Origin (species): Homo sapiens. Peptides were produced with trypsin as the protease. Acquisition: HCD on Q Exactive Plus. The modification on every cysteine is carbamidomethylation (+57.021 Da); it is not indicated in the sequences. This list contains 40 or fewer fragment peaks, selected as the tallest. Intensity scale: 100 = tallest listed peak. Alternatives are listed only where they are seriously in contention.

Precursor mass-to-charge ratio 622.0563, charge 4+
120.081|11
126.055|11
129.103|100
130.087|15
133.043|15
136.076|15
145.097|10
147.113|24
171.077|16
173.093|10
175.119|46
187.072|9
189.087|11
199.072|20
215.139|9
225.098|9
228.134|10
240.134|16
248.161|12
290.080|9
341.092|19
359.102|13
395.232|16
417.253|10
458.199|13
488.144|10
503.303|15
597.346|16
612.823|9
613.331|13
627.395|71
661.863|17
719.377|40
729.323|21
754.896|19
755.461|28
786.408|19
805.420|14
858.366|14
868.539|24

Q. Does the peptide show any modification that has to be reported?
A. No modifications to list.

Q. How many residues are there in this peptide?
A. 21 residues in total.

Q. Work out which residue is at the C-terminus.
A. R (arginine).

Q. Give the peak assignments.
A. y5 (627.395), y1 (175.119), y12 2+ (719.377), y6 (755.461), y7 (868.539), b6-H2O (729.323), b2-H2O (199.072), y13 2+ (754.896), y11 2+ (661.863), y10 2+ (597.346), y8 2+ (503.303), imm. C(cam) (133.043), b7-H2O (858.366), y14 2+ (805.420), b3-H2O (359.102), a2 (189.087), y3 (417.253), internal-TA (173.093), internal-LN (228.134), internal-TA-CO (145.097), b4-H2O (488.144), internal-CE (290.080), internal-SH (225.098), internal-AD (187.072)

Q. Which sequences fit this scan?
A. ESCEKLETADETSHLQPLNKR
Chance of being right: 99%

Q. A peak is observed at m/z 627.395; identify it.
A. The peak at m/z 627.395 comes from y5, that is, the last 5 residues (PLNKR), charge 1+.

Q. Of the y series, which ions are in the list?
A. y1, y3, y5, y6, y7, y8, y10, y11, y12, y13 and y14.

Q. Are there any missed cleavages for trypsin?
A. Missed cleavages: 2; C-terminal to K5 and K20.